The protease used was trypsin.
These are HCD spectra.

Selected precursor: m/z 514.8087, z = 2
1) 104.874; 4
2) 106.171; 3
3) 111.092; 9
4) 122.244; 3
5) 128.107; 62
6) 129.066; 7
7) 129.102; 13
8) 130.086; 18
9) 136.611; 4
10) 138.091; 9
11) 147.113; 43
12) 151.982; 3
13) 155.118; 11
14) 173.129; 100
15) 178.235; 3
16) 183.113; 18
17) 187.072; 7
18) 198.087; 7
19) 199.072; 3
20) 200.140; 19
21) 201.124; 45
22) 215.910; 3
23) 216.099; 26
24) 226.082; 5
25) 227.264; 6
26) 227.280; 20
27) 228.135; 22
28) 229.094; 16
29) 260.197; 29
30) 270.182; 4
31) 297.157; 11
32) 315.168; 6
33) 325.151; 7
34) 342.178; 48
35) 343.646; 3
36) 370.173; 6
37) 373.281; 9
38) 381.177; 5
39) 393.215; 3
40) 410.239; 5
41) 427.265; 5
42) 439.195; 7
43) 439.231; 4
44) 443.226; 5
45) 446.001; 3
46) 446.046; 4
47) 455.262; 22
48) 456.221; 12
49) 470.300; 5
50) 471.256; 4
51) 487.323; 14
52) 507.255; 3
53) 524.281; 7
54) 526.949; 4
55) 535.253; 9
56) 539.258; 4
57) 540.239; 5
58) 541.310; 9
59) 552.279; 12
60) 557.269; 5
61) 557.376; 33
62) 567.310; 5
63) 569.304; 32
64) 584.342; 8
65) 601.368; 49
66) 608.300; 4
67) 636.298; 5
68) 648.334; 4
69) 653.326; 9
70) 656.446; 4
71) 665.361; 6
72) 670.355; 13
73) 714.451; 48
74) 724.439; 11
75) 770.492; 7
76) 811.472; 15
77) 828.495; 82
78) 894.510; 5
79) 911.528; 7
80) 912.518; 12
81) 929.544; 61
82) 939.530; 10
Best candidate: VTNLNNLIK (firm)
Monoisotopic mass: 1027.6026 Da; Precursor error: +0.2 ppm; Matched intensity: 65%; Cleavages seen: 8 of 8; Precursor neutral mass: 1027.603 Da; Cleavage: one end was not made by the enzyme
Annotated peaks: 129.102 y1-H2O+, 130.086 y1-NH3+, 147.113 y1+, 173.129 a2+, 183.113 b2-H2O+, 198.087 internal TN-H2O, 200.140 internal NL-CO, 201.124 b2+, 216.099 internal TN, 228.135 internal NL, 229.094 internal NN, 260.197 y2+, 297.157 b3-H2O+, 315.168 b3+, 342.178 internal NLN, 373.281 y3+, 410.239 b4-H2O+, 443.226 internal TNLN, 455.262 internal LNNL, 456.221 internal NLNN, 470.300 y4-NH3+, 487.323 y4+, 524.281 b5-H2O+, 584.342 y5-NH3+, 601.368 y5+, 714.451 y6+, 811.472 y7-NH3+, 828.495 y7+, 911.528 y8-H2O+, 912.518 y8-NH3+, 929.544 y8+